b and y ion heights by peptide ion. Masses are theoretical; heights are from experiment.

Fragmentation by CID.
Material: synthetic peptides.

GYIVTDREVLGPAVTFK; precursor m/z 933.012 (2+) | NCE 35
(294.181 71) [y2+]
(334.176 53) [b3+]
(395.229 218) [y3+]
(433.245 23) [b4+]
(466.284 7) [y9++]
(467.735 7) [b8++]
(494.297 92) [y4+]
(517.269 29) [b9++]
(534.292 22) [b5+]
(565.334 23) [y5+]
(602.322 37) [b11++]
(608.856 289) [y11++]
(649.319 29) [b6+]
(662.387 177) [y6+]
(666.370 29) [y12++]
(686.367 109) [b13++]
(716.893 56) [y13++]
(719.409 588) [y7+]
(735.901 24) [b14++]
(766.428 104) [y14++]
(786.425 91) [b15++]
(805.420 137) [b7+]
(822.970 76) [y15++]
(832.493 280) [y8+]
(859.959 50) [b16++]
(904.501 235) [y16++]
(934.463 19) [b8+]
(1033.531 389) [b9+]
(1060.604 59) [y10+]
(1146.615 999) [b10+]
(1203.637 405) [b11+]
(1216.705 225) [y11+]
(1300.690 43) [b12+]
(1331.732 46) [y12+]
(1371.727 177) [b13+]
(1432.779 97) [y13+]
(1470.795 454) [b14+]
(1531.848 35) [y14+]
(1571.843 164) [b15+]
(1718.911 98) [b16+]

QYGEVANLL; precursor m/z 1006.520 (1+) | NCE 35
(349.151 3) [b3+]
(359.229 28) [y3+]
(430.266 33) [y4+]
(478.193 29) [b4+]
(529.334 55) [y5+]
(577.262 178) [b5+]
(648.299 121) [b6+]
(658.377 15) [y6+]
(715.398 96) [y7+]
(762.342 215) [b7+]
(875.426 999) [b8+]
(878.462 29) [y8+]

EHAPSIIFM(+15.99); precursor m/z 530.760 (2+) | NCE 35
(166.053 179) [y1+]
(218.103 1) [b4++]
(261.619 10) [b5++]
(267.109 18) [b2+]
(313.122 999) [y2+]
(318.161 1) [b6++]
(338.146 48) [b3+]
(374.703 6) [b7++]
(426.206 327) [y3+]
(435.199 7) [b4+]
(448.237 54) [b8++]
(466.239 6) [y8++]
(522.231 12) [b5+]
(539.290 16) [y4+]
(626.322 6) [y5+]
(635.315 258) [b6+]
(723.375 39) [y6+]
(748.399 952) [b7+]
(794.412 20) [y7+]
(895.467 405) [b8+]
(931.471 1) [y8+]

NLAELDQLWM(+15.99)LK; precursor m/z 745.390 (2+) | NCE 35
(228.134 67) [b2+]
(260.197 50) [y2+]
(299.171 160) [b3+]
(407.232 575) [y3+]
(428.214 281) [b4+]
(475.244 6) [y7++]
(531.786 6) [y8++]
(541.298 202) [b5+]
(593.312 999) [y4+]
(596.308 33) [y9++]
(631.826 267) [y10++]
(656.325 208) [b6+]
(688.368 110) [y11++]
(706.396 379) [y5+]
(784.384 148) [b7+]
(834.454 130) [y6+]
(897.468 527) [b8+]
(949.481 540) [y7+]
(1062.565 496) [y8+]
(1083.547 488) [b9+]
(1191.608 415) [y9+]
(1230.582 256) [b10+]
(1262.645 481) [y10+]
(1343.666 313) [b11+]
(1375.729 15) [y11+]

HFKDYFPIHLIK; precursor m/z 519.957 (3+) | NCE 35
(147.113 4) [y1+]
(207.118 1) [b3++]
(255.674 6) [y4++]
(260.197 25) [y2+]
(264.632 7) [b4++]
(285.135 106) [b2+]
(312.216 13) [y5++]
(346.164 48) [b5++]
(360.742 558) [y6++]
(373.281 51) [y3+]
(413.230 19) [b3+]
(419.698 338) [b6++]
(434.276 108) [y7++]
(468.224 77) [b7++]
(510.340 242) [y4+]
(528.257 70) [b4+]
(573.321 9) [y9++]
(593.296 82) [b9++]
(623.424 83) [y5+]
(649.838 239) [b10++]
(691.320 48) [b5+]
(706.380 443) [b11++]
(710.903 120) [y11++]
(720.477 999) [y6+]
(838.388 200) [b6+]
(867.545 29) [y7+]
(1030.608 2) [y8+]
(1048.525 7) [b8+]
(1145.635 8) [y9+]

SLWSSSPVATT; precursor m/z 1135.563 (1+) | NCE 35
(387.203 28) [b3+]
(391.219 9) [y4+]
(474.235 62) [b4+]
(488.271 999) [y5+]
(561.267 21) [b5+]
(575.304 208) [y6+]
(648.299 170) [b6+]
(662.336 77) [y7+]
(745.352 34) [b7+]
(749.368 159) [y8+]
(844.420 345) [b8+]
(915.457 651) [b9+]
(935.447 387) [y9+]
(1016.505 859) [b10+]
(1048.531 4) [y10+]